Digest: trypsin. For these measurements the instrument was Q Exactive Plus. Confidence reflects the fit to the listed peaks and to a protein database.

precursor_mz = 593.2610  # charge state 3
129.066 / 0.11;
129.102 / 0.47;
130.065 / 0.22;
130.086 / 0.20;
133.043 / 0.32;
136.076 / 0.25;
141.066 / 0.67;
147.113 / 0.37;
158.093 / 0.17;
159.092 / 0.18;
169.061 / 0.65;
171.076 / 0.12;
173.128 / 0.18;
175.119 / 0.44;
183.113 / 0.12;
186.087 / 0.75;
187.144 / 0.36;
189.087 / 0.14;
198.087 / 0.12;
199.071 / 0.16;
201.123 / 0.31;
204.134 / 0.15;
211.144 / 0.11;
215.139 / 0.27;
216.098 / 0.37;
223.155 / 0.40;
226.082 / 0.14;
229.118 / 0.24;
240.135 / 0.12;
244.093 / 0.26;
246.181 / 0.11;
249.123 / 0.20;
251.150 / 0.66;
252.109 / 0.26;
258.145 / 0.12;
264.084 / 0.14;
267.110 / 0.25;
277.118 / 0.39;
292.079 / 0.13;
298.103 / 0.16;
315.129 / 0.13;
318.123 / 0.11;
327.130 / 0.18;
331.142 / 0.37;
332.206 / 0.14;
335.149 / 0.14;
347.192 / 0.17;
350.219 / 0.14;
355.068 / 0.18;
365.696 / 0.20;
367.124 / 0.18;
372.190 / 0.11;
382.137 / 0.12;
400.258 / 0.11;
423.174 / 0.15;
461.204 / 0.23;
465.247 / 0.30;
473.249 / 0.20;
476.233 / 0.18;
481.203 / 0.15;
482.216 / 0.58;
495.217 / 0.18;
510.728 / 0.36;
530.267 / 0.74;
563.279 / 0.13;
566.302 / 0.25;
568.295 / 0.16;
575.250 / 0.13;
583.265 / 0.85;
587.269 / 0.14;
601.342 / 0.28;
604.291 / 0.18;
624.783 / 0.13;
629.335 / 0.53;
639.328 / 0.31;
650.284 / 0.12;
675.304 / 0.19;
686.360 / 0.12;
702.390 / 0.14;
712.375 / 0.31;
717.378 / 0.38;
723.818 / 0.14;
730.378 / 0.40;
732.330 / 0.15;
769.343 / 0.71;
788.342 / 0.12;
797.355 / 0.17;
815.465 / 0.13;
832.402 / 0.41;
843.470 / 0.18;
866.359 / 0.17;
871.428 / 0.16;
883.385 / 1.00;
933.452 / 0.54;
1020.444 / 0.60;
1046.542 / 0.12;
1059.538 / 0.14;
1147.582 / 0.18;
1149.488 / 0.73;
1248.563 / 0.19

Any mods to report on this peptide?
Affirmative: carbamidomethylation on C13.

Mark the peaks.
y1 175.12; y2 335.15; y3 482.22; y4 583.27; y5 769.34; y6 883.39; y7 1020.44; y7++ 510.73; y8 1149.49; y8++ 575.25; y9 1248.56; y9++ 624.78; y10++ 675.30; y11++ 732.33; b2 186.09; b3 315.13; y2-NH3 318.12; y6-NH3 866.36; y11-NH3++ 723.82; y12-NH3++ 788.34; b2-NH3 169.06; b3-NH3 298.10; a2 158.09; imm(C(cam)) 133.04; imm(W) 159.09

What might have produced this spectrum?
ANENTVEHNWTFC[Carbamidomethyl]R, probability 0.99

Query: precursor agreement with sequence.
From the calculated m/z, 593.2619, an error of -1.5 ppm follows.

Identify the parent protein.
BTB/POZ domain-containing protein KCTD6 (Kctd6, Q8BNL5), residues 217 to 230.